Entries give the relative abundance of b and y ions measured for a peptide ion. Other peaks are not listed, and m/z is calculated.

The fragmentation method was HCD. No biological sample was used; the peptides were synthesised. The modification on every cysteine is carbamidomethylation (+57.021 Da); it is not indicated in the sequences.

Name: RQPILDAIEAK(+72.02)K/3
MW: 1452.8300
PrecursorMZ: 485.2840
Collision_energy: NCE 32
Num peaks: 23
147.113 70 y1+
191.614 9 b3++
248.156 9 b4++
285.167 39 b2+
304.698 2 b5++
330.700 77 y5++
347.229 28 y2+
362.211 8 b6++
366.219 3 y6++
382.220 6 b3+
397.730 3 b7++
418.266 31 y3+
495.304 45 b4+
547.309 94 y4+
585.342 1 y10++
608.388 16 b5+
660.393 100 y5+
723.415 39 b6+
731.430 12 y6+
794.452 38 b7+
846.457 15 y7+
907.536 1 b8+
959.541 10 y8+

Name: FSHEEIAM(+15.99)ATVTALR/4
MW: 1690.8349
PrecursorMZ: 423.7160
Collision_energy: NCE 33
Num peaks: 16
175.119 81 y1+
230.648 2 y4++
235.108 6 b2+
288.203 60 y2+
359.240 69 y3+
372.167 9 b3+
372.172 9 b6++
460.288 100 y4+
501.209 5 b4+
559.356 57 y5+
630.252 14 b5+
660.404 7 y6+
667.308 4 b12++
731.441 5 y7+
743.336 9 b6+
814.373 5 b7+

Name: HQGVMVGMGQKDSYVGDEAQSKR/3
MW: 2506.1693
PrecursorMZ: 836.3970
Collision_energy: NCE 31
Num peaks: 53
162.077 1 b3++
175.119 95 y1+
266.125 64 b2+
277.131 1 b5++
295.174 1 y5++
303.214 4 y2+
323.146 8 b3+
326.665 1 b6++
355.176 5 b7++
390.246 4 y3+
417.209 4 y7++
422.215 24 b4+
445.720 2 y8++
449.207 4 b9++
495.254 5 y9++
513.236 3 b10++
518.305 6 y4+
553.255 19 b5+
589.342 14 y5+
620.302 7 y11++
634.797 5 b12++
652.324 19 b6+
678.313 13 b13++
709.345 7 b7+
718.384 29 y6+
741.863 12 y13++
759.845 6 b14++
809.379 12 b15++
833.411 8 y7+
834.403 9 y15++
837.890 6 b16++
840.385 32 b8+
890.433 100 y8+
895.403 7 b17++
897.407 16 b9+
928.434 8 y17++
977.968 9 y18++
989.501 22 y9+
1025.466 20 b10+
1043.488 20 y19++
1093.022 5 y20++
1121.533 63 y21++
1152.564 20 y10+
1153.561 9 b11+
1185.562 22 y22++
1239.596 12 y11+
1268.587 7 b12+
1354.623 18 y12+
1355.620 14 b13+
1482.718 3 y13+
1518.683 2 b14+
1610.777 1 y14+
1667.798 3 y15+

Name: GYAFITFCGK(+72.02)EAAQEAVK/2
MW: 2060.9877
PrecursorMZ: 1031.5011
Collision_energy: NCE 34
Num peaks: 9
147.113 39 y1+
221.092 47 b2+
292.129 100 b3+
439.198 26 b4+
574.320 20 y5+
645.357 31 y6+
716.394 26 y7+
845.436 25 y8+
1102.574 33 y10+

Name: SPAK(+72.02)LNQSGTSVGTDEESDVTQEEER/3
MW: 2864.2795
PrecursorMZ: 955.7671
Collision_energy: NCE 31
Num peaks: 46
175.119 27 y1+
185.092 7 b2+
256.129 10 b3+
304.162 22 y2+
396.180 1 y6++
406.219 1 b7++
433.204 26 y3+
445.714 1 y7++
449.735 7 b8++
456.245 30 b4+
478.246 1 b9++
528.770 1 b10++
562.247 30 y4+
569.329 25 b5+
572.286 2 b11++
611.265 2 y10++
650.331 3 b13++
690.305 30 y5+
700.854 2 b14++
758.368 1 b15++
783.824 1 y13++
791.353 100 y6+
811.431 20 b7+
861.869 1 y15++
887.411 1 b17++
890.421 31 y7+
898.463 9 b8+
905.385 1 y16++
988.440 2 b19++
1005.448 32 y8+
1056.532 6 b10+
1091.965 3 y20++
1092.480 39 y9+
1143.564 7 b11+
1221.523 20 y10+
1242.632 7 b12+
1299.654 2 b13+
1350.566 7 y11+
1389.631 1 y25++
1400.702 1 b14+
1465.593 7 y12+
1566.640 3 y13+
1623.662 17 y14+
1722.730 1 y15+
1773.814 1 b17+
1975.873 1 b19+

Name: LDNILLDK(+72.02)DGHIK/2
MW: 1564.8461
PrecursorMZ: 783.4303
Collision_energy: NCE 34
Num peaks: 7
147.113 2 y1+
229.118 2 b2+
343.161 100 b3+
456.245 24 b4+
997.531 50 y8+
1110.615 38 y9+
1223.699 25 y10+

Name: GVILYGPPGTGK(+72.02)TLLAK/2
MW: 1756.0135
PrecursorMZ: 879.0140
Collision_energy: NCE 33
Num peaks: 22
147.113 15 y1+
157.097 11 b2+
218.150 11 y2+
270.181 100 b3+
331.234 7 y3+
383.265 24 b4+
444.318 3 y4+
529.316 5 y10++
545.366 8 y5+
577.843 52 y11++
603.350 2 b6+
606.353 3 y12++
744.427 25 y14++
802.503 11 y7+
903.551 5 y8+
960.572 12 y9+
1057.625 42 y10+
1154.678 96 y11+
1211.699 86 y12+
1313.710 3 b13+
1374.763 33 y13+
1487.847 5 y14+

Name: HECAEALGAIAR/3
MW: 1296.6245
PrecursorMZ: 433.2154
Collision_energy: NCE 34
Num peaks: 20
175.119 40 y1+
180.124 1 y3++
214.073 1 b3++
246.156 10 y2+
249.592 1 b4++
267.109 15 b2+
300.695 1 y6++
314.113 3 b5++
359.240 15 y3+
427.139 12 b3+
430.277 18 y4+
470.203 2 b9++
487.299 100 y5+
498.177 19 b4+
600.383 15 y6+
627.219 37 b5+
671.420 8 y7+
698.256 35 b6+
811.340 1 b7+
868.362 1 b8+

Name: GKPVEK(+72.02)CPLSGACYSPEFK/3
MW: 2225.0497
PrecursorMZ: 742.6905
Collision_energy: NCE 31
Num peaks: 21
147.113 36 y1+
186.124 71 b2+
283.176 10 b3+
294.181 44 y2+
304.158 48 y5++
356.205 11 b6++
382.245 10 b4+
423.224 4 y3+
511.287 5 b5+
520.277 100 y4+
541.289 1 b9++
584.805 11 b10++
607.309 41 y5+
613.316 6 b11++
648.834 1 b12++
711.404 16 b6+
770.372 38 y6+
871.434 3 b7+
922.913 8 y15++
972.448 5 y16++
1058.461 26 y9+

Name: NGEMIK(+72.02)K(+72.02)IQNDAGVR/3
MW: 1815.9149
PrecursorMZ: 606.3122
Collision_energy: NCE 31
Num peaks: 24
172.072 2 b2+
175.119 70 y1+
259.140 3 y5++
274.187 10 y2+
301.114 1 b3+
331.209 21 y3+
373.181 18 b6++
380.191 2 y7++
402.246 65 y4+
436.733 6 y8++
473.239 6 b7++
517.273 22 y5+
536.791 1 y9++
631.316 93 y6+
636.849 18 y10++
708.345 3 b11++
743.864 2 b12++
745.355 18 b6+
759.374 100 y7+
772.375 3 b13++
872.458 52 y8+
1072.575 9 y9+
1186.614 1 b9+
1272.691 1 y10+